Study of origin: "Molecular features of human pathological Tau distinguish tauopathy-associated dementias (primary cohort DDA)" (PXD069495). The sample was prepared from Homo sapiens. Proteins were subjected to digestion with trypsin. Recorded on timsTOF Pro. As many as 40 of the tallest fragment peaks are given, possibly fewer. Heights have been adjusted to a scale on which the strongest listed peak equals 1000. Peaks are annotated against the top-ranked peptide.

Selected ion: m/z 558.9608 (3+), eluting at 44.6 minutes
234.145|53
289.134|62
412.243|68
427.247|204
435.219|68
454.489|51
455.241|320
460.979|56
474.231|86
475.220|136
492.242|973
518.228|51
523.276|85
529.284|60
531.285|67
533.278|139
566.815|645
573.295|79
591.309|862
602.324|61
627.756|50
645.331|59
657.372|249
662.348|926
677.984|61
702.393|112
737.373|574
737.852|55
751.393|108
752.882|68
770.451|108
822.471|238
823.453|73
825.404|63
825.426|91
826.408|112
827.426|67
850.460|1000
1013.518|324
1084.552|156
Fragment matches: 234.145 (y2), 435.219 (y4), 492.242 (y5), 591.309 (y6), 662.348 (y7), 825.404 (y8), 752.882 (y15++), 455.241 (b4), 737.373 (b8), 850.460 (b9), 1013.518 (b10), 1084.552 (b11), 474.231 (y5-H2O), 475.220 (y5-NH3), 573.295 (y6-H2O), 427.247 (a4)
Shortlist:
1. VAFHPAGGLYAVGSNSK (99%)
PTMs: none
Molecular formula: C76H115N21O22
Calculated mass: 1673.8526 Da
Matched intensity: 68%
Cleavages seen: 9 of 16
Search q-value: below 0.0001
Organism: Homo sapiens
Precursor neutral mass: 1673.861 Da
Cleavage: one end was not made by the enzyme
Stretches of unproven order: V1-A2, F3-H4, P5-G8, S14-N15, S16-K17